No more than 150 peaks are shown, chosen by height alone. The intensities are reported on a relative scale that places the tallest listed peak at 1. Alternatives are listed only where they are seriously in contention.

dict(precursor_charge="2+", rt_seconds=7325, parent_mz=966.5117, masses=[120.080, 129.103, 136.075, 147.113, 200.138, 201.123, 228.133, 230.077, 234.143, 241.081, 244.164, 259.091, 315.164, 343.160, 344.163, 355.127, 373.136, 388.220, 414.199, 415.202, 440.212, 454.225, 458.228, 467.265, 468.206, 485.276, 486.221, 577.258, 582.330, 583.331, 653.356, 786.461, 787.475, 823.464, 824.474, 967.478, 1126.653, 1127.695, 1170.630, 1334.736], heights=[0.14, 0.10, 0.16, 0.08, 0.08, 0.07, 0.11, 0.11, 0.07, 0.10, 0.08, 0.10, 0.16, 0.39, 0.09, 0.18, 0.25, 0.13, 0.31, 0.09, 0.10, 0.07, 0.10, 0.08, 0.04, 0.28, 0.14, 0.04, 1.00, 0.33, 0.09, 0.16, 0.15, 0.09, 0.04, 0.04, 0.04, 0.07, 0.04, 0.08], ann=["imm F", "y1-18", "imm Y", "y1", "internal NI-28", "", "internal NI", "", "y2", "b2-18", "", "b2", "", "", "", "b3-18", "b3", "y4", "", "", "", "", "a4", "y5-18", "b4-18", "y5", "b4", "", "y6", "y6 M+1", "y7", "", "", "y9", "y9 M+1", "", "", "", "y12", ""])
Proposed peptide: EENIIYSFLGLAPPPGSK
Assignment confidence: very strong
Precursor mass error: +2.5 ppm
Backbone bonds with an ion: 11 of 17
Stretches of unproven order: I5-Y6, S7-L9, G10-L11, P15-G16

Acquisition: The sample was taken from Rattus norvegicus. Conditions of this sample: material: neonatal cardiomyocyte and sympathetic neuron co-culture cells; treatment: co-culture with sympathetic stellate neurons. The peptides result from digestion with trypsin. These spectra were measured on Q Exactive.